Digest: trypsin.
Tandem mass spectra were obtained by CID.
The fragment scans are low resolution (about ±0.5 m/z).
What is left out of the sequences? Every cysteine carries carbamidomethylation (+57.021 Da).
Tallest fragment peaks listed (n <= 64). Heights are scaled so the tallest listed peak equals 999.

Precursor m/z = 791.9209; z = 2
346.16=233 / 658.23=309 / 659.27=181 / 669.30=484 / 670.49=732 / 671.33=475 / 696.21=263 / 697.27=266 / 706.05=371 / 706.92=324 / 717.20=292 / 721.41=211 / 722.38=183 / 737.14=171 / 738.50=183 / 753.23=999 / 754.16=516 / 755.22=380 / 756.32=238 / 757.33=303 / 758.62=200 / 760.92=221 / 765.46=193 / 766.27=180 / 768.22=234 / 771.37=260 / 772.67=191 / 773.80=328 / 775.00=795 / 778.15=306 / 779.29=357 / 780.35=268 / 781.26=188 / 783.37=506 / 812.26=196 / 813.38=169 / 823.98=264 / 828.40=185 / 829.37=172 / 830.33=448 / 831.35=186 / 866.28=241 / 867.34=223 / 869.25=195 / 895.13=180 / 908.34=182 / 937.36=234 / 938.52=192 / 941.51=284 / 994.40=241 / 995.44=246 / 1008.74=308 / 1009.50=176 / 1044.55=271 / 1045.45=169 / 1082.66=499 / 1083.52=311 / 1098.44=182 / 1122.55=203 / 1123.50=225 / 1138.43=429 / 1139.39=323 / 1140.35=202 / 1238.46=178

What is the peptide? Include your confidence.
VFVVGSGALGCEFLK
Certainty: 0.99

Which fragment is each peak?
346.16 is b3; 696.21 is y5; 717.20 is b8; 753.23 is y6; 754.16 is y6+i; 812.26 is b9-18; 830.33 is b9; 831.35 is b9+i; 866.28 is y7; 869.25 is b10-18; 937.36 is y8; 994.40 is y9; 1138.43 is y11; 1139.39 is y11+i

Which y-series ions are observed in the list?
y5, y6, y7, y8, y9 and y11.